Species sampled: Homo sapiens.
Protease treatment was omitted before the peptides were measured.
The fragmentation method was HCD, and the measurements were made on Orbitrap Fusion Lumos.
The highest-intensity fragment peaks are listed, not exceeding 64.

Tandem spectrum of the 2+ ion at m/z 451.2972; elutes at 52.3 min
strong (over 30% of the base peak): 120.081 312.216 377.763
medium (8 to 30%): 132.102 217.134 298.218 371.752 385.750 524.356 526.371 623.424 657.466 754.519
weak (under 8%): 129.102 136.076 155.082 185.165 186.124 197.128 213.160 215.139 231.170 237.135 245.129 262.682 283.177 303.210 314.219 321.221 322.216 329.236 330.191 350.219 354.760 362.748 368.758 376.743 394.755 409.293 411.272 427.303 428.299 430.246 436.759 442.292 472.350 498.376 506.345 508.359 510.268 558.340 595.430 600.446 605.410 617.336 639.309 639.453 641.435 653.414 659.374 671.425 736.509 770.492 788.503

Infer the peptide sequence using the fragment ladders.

A precursor at m/z 451.2972 with charge 2+ means a neutral mass of 900.580 Da.

y ladder (C-terminus first), start = water + proton (19.018):
y1 132.102: +113.084 = L/I
y2 231.170: +99.068 = V
y4 472.350: +241.180 = possibly K + L/I (order not shown)
y5 600.446: +128.096 = K
y6 657.466: +57.020 = G
y7 754.519: +97.053 = P
Taking the last y ion from MH+ leaves 147.07 = F

The b ladder begins at 1.007 (a proton) and is read from the N-terminus:
b2 245.129: +244.122 = possibly F + P, or L/I + M (order not shown)
b4 430.246: +185.117 = possibly G + K (order not shown)
b5 558.340: +128.094 = K
b6 671.425: +113.085 = L/I
b7 770.492: +99.067 = V
Whole peptide (MH+, less water) minus the last b ion: 113.08 = L/I

Matched peptide: FPGKKLVL. Calculated mass: 900.580 Da. The masses do not tell L from I, so that choice is not read from the ladders.

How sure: confident, 99%
Peak annotations: immonium F at 120.081, y1 at 132.102, internal PG at 155.082, internal GK at 186.124, y2-H2O at 213.160, a2 at 217.134, y2 at 231.170, b2 at 245.129, internal PGK at 283.177, internal GKK at 314.219, y6²⁺ at 329.236, b7-H2O²⁺ at 376.743, y7²⁺ at 377.763, b7²⁺ at 385.750, internal PGKK at 411.272, internal GKKL at 427.303, b4 at 430.246, prec-H2O²⁺ at 442.292, y4 at 472.350, internal PGKKL at 524.356, b5 at 558.340, y5 at 600.446, internal PGKKLV at 623.424, b6-H2O at 653.414, y6 at 657.466, b6 at 671.425, y7 at 754.519, b7 at 770.492